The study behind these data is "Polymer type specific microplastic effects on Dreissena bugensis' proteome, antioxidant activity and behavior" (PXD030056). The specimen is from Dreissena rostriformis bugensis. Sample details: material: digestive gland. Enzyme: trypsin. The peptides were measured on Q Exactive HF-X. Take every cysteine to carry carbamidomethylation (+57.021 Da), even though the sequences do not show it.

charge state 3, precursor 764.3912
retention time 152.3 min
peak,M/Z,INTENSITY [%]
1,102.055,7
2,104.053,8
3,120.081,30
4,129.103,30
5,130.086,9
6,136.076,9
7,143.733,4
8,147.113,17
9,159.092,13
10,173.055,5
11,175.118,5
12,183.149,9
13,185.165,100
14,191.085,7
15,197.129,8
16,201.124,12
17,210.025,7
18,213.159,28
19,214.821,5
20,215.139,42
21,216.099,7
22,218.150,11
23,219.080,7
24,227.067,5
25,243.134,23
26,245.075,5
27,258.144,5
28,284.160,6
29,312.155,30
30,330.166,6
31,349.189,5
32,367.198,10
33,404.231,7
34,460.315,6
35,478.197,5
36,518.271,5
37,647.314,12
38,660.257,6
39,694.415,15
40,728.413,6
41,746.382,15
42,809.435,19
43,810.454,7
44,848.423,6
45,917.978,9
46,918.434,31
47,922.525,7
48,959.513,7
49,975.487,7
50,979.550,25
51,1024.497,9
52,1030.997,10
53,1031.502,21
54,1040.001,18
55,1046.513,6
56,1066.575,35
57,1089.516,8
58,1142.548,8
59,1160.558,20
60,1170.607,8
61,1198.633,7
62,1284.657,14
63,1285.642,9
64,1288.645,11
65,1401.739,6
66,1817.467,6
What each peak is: 147.11 y1, 218.15 y2, 404.23 y3, 518.27 y4, 647.31 y5, 746.38 y6, 918.43 y8, 1031.50 y9, 1160.56 y10, 1288.65 y11, 1401.74 y12, 917.98 y16^2+, 975.49 y17^2+, 1040.00 y18^2+, 213.16 b2, 129.10 y1-18, 130.09 y1-17, 201.12 y2-17, 1142.55 y10-18, 1031.00 y18-18^2+, 185.17 a2, 173.06 int GD, 215.14 int EI-28, 216.10 int NT, 227.07 int ED-18, 243.13 int EI, 245.08 int ED, 258.14 int KE, 102.06 imm. E, 120.08 imm. F, 159.09 imm. W
Candidate: LVEDFNTALKEIGDVENWAK
Confidence: 0.99
Formula: C103H159N25O34
Calculated monoisotopic mass: 2290.1481 Da
Precursor error: +1.6 ppm
Matched intensity: 61%
Bond coverage: 14 of 19
Protein: Biogenesis of lysosome-related organelles complex 1 subunit 1 (DPMN_062742, A0A9D4C983)
Observed mass: 2290.152 Da